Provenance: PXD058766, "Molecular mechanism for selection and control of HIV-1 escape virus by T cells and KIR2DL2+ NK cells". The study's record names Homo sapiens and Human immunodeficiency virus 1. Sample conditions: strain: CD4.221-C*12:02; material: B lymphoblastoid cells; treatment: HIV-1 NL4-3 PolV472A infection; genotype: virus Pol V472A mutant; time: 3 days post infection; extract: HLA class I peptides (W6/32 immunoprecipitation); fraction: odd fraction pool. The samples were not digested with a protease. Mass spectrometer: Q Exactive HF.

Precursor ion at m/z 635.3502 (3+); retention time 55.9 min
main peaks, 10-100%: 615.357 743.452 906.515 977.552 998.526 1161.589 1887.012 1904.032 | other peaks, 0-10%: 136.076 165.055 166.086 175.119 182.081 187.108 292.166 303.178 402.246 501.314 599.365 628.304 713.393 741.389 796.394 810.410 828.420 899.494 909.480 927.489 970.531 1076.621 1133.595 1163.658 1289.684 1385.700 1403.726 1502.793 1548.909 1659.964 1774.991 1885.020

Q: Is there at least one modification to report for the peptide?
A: No, there is none to report.

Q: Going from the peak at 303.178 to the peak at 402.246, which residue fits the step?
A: The peaks are 99.068 apart, matching valine (V) with residue mass 99.068.

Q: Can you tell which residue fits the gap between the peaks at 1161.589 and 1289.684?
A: The distance between the peaks is 128.095, which fits the residue mass of lysine (K), 128.095.

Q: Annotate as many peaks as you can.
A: 1904.03 = precursor; 615.36 = y6; 998.53 = b9; 743.45 = y7; 906.52 = y8; 1161.59 = b10; 977.55 = y9; 136.08 = immonium Y; 828.42 = b7; 927.49 = b8; 402.25 = y4; 810.41 = b7-H2O; 501.31 = y5; 1774.99 = y16; 1659.96 = y15; 1163.66 = y11; 741.39 = b6; 292.17 = internal-YK; 899.49 = a8; 1403.73 = b12; 1133.60 = a10; 303.18 = y3; 628.30 = b5; 909.48 = b8-H2O; 175.12 = y1; 1076.62 = y10; 970.53 = a9; 187.11 = internal-SV; 1502.79 = b13; 713.39 = a6; 1289.68 = b11

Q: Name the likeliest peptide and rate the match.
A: EDRNLLSVAYKNVVGAR
P(correct): 0.99